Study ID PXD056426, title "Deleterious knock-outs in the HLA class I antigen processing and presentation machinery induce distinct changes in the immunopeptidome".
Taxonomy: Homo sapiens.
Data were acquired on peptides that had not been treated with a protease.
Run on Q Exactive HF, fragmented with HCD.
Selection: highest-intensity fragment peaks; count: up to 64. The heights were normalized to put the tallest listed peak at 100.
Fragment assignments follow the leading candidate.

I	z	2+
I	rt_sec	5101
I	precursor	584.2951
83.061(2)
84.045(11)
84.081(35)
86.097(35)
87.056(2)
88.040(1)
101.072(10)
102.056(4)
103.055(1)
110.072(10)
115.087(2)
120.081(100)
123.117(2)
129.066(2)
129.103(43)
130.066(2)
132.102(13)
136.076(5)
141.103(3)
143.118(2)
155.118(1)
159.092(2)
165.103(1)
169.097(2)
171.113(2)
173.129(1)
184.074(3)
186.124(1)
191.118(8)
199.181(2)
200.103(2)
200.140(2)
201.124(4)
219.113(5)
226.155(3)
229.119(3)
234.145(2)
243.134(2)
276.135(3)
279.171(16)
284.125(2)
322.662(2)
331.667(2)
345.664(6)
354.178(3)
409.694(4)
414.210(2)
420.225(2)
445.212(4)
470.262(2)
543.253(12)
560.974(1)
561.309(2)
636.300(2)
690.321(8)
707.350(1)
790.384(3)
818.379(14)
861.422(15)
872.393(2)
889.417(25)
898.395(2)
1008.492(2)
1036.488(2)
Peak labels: 120.081 [imm(F)], 86.097 [imm(L/I)], 889.417 [b7], 279.171 [y2], 861.422 [a7], 818.379 [b6], 132.102 [y1], 543.253 [b4], 84.045 [imm(E-H2O)], 101.072 [imm(Q)], 191.118 [internal-AF-CO], 690.321 [b5], 345.664 [b5++], 219.113 [internal-AF], 102.056 [imm(E)], 409.694 [b6++], 445.212 [b7++], 276.135 [internal-FQ], 790.384 [a6], 1036.488 [b8], 1008.492 [a8], 200.103 [internal-QA], 414.210 [b3], 872.393 [b7-NH3]
Suggested sequence: REQEFQAFL
Match confidence: high, 99%
Modifications: none
Elemental formula: C53H78N14O16
Share of listed intensity explained: 65%
Species: Homo sapiens